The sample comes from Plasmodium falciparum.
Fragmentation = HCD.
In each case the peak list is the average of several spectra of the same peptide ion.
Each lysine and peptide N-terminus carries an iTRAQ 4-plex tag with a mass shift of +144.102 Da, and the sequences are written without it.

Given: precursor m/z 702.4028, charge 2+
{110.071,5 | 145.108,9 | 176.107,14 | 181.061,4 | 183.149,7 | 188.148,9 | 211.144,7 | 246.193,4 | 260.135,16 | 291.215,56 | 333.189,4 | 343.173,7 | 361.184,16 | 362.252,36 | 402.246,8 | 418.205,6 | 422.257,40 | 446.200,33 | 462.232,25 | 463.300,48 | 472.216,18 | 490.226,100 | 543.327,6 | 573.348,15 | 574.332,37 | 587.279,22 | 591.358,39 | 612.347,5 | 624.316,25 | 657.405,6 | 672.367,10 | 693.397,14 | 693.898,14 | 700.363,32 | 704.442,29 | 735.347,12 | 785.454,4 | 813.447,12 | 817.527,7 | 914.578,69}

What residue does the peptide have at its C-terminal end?
K = lysine.

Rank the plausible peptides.
1. DTEPLIQTAK (99%)

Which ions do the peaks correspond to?
490.226 b3, 914.578 y7, 291.215 y1, 463.300 y3, 591.358 y4, 574.332 y4-NH3, 362.252 y2, 700.363 b5, 704.442 y5, 462.232 a3, 587.279 b4, 472.216 b3-H2O, 260.135 b1, 361.184 b2, 573.348 y4-H2O, 693.898 parent-H2O(2+) isotope, 693.397 parent-H2O(2+), 813.447 b6, 672.367 a5, 145.108 tag ion, 817.527 y6, 343.173 b2-H2O, 211.144 internal PL, 183.149 internal PL-CO, 785.454 a6, 333.189 a2

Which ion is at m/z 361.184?
m/z: 361.184 | Ion: b2 | Description: the first 2 residues (DT), charge 1+